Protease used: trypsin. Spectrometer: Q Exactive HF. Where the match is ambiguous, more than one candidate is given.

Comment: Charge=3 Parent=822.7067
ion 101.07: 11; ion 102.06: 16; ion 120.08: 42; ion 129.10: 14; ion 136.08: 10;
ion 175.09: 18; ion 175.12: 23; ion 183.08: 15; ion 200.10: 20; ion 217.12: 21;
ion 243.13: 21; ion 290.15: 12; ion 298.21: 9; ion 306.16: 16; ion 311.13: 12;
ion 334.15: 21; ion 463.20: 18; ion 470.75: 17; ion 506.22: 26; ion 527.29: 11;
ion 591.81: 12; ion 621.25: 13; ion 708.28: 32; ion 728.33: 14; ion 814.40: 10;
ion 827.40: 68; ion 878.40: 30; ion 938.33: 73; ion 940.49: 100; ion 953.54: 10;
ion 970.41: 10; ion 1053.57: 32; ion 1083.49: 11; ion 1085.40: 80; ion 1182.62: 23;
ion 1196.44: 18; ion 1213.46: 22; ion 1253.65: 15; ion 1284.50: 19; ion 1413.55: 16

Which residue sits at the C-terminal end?
It is arginine (R).

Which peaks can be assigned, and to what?
- Imm-Q, 101.07
- Imm-E, 102.06
- Imm-F, 120.08
- y1, 175.12
- internal AQ, 200.10
- internal IE, 243.13
- y2, 290.15
- b9^2, 470.75
- y4, 506.22
- b10^2, 527.29
- b11^2, 591.81
- y5, 621.25
- y6, 708.28
- b7, 728.33
- b8, 827.40
- y8, 938.33
- b9, 940.49
- b10, 1053.57
- y9, 1085.40
- b11, 1182.62
- y10-17, 1196.44
- y10, 1213.46
- b12, 1253.65
- y11, 1284.50
- y12, 1413.55

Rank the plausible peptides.
* KGWSGPDVIIEAQFDDSDSEDR, 99%

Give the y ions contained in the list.
y1, y2, y4, y5, y6, y8, y9, y10, y11 and y12.

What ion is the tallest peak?
The peak at m/z 940.49 is assigned to b9, which represents the first 9 residues (KGWSGPDVI), charge 1+.